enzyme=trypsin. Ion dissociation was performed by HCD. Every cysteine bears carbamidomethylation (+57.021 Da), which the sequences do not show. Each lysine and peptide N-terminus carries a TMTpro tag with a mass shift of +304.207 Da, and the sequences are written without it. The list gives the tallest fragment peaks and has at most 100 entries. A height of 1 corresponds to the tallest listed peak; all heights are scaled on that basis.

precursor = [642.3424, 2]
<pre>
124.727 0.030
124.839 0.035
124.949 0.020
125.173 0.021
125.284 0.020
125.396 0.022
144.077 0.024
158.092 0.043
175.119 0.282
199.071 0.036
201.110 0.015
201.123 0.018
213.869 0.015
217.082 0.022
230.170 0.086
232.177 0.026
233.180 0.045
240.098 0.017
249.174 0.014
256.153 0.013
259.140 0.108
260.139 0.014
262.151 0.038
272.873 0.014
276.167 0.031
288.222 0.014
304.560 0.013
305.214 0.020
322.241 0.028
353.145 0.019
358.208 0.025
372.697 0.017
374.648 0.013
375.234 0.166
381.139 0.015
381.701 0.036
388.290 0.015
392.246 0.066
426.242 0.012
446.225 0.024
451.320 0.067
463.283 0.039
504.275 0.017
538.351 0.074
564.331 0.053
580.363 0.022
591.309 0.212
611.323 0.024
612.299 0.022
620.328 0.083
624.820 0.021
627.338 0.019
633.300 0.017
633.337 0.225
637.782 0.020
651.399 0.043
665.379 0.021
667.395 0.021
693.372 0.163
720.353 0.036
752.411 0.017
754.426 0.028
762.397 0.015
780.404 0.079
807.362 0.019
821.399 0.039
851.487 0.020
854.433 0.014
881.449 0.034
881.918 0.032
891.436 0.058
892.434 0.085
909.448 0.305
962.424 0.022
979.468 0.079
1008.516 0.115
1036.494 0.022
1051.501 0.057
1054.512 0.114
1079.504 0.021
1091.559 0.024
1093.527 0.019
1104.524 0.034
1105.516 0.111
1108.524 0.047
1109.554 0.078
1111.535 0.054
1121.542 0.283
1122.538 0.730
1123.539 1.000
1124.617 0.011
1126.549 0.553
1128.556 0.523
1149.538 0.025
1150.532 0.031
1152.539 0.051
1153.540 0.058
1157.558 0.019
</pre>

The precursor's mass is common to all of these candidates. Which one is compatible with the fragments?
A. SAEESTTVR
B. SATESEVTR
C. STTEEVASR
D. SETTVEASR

B, namely SATESEVTR.

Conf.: very high, 99%
Peak identities:
- b6, 909.448
- y1, 175.119
- p-H2O++, 633.337
- y5, 591.309
- y3, 375.234
- b4, 693.372
- b7, 1008.516
- y2-NH3, 259.140
- y8, 892.434
- b5, 780.404
- b8, 1109.554
- b1, 392.246
- b6-H2O, 891.436
- b3, 564.331
- y1-NH3, 158.092
- y7, 821.399
- b2, 463.283
- y6, 720.353
- a6, 881.449
- y2, 276.167
- y3-NH3, 358.208
- b8-H2O, 1091.559
- a4, 665.379
- tag ion, 305.214
- y4, 504.275
- a5, 752.411
- b5-H2O, 762.397